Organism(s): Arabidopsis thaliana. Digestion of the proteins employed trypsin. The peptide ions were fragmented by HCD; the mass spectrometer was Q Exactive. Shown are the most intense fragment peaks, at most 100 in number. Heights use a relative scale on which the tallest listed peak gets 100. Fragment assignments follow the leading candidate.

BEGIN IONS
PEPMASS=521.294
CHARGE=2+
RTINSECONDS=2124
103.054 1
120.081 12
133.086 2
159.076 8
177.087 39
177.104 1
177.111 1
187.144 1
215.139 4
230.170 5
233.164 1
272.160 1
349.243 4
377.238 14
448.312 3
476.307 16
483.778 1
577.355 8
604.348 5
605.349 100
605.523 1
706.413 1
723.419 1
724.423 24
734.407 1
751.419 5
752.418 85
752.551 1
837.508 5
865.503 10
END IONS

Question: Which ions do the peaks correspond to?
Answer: y2 +TG = 177.087, b1 +(tmt)-F = 377.238, b2 +V = 476.307, b3 +E = 605.349, b4 +F = 752.418, b5 +I = 865.503, y2-H2O = 159.076, y3-H2O = 272.160, b4-H2O = 734.407, a1 = 349.243, a2 = 448.312, a3 = 577.355, a4 = 724.423, a5 = 837.508, internal-IT-CO = 187.144, internal-IT = 215.139, immonium F = 120.081, whole tag = 230.170

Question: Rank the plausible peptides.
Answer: {"(tmt)-FVEFITG": "95%"}

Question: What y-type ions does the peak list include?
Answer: y2.

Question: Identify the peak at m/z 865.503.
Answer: At m/z 865.503: b5, corresponding to the first 5 residues (FVEFI), charge 1+.